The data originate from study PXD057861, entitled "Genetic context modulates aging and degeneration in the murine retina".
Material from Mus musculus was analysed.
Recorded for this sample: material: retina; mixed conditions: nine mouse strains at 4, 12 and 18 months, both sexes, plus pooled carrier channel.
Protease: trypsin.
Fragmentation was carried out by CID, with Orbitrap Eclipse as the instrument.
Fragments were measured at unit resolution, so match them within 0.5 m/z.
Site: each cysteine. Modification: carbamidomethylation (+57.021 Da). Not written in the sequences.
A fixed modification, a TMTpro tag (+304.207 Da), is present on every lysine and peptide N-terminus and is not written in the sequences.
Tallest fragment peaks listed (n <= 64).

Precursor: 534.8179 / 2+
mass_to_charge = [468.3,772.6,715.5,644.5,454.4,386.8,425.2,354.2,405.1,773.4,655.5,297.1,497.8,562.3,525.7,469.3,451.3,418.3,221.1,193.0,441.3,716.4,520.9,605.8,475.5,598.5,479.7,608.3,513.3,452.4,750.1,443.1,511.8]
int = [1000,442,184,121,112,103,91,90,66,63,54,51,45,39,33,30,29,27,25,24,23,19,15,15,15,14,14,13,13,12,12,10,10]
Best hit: LLLAGYD - 0.90
Modifications: only the fixed ones
Formula: C44[13C]7H82N8[15N]2O14
Calculated mass: 1067.6188 Da
Precursor mass error: +2.3 ppm
Cleavages seen: 4 of 6
Order not fixed by the main ion series: Y6-D7
Assignments: {"297.1": "y2", "354.2": "y3", "418.3": "b1", "425.2": "y4", "644.5": "b3", "715.5": "b4", "716.4": "b4 13C", "772.6": "b5", "773.4": "b5 13C"}